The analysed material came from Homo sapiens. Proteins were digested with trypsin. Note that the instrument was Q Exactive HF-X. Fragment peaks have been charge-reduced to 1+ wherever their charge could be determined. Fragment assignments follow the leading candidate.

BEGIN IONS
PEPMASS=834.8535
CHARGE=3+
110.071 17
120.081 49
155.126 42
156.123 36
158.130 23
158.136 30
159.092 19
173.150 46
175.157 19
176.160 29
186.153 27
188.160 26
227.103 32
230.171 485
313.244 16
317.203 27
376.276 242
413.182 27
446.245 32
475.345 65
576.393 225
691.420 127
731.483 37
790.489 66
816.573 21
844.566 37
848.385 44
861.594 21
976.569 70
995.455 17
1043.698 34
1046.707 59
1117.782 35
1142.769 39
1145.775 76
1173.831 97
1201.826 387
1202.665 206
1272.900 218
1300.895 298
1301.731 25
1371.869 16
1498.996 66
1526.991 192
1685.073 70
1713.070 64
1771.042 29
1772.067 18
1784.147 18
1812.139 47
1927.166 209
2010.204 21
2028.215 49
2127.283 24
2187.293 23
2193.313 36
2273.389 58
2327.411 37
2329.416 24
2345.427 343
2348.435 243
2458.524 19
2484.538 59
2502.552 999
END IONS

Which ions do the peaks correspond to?
| m/z | ion |
|---|---|
| 376.276 | y1 +K(+229.16) |
| 475.345 | y2 +V |
| 576.393 | y3 +T |
| 691.420 | y4 +D |
| 790.489 | y5 +V |
| 976.569 | y6 +W |
| 1202.665 | y8 +PE |
| 1301.731 | y9 +V |
| 1772.067 | y11 +LK(+229.16) |
| 317.203 | b1 +(+229.16)-S |
| 731.483 | b3 +GK(+229.16) |
| 844.566 | b4 +L |
| 1201.826 | b5 +K(+229.16) |
| 1300.895 | b6 +V |
| 1526.991 | b8 +PE |
| 1713.070 | b9 +W |
| 1812.139 | b10 +V |
| 1927.166 | b11 +D |
| 2028.215 | b12 +T |
| 2127.283 | b13 +V |
| 2010.204 | b12-H2O |
| 816.573 | a4 |
| 1173.831 | a5 |
| 1272.900 | a6 |
| 1498.996 | a8 |
| 1685.073 | a9 |
| 1784.147 | a10 |
| 2502.552 | precursor |
| 227.103 | PE internal |
| 413.182 | PEW internal |
| 159.092 | imm. W |
| 230.171 | cleaved tag |

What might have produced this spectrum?
(+229.16)-SGK(+229.16)LK(+229.16)VPEWVDTVK(+229.16)
Confidence: confident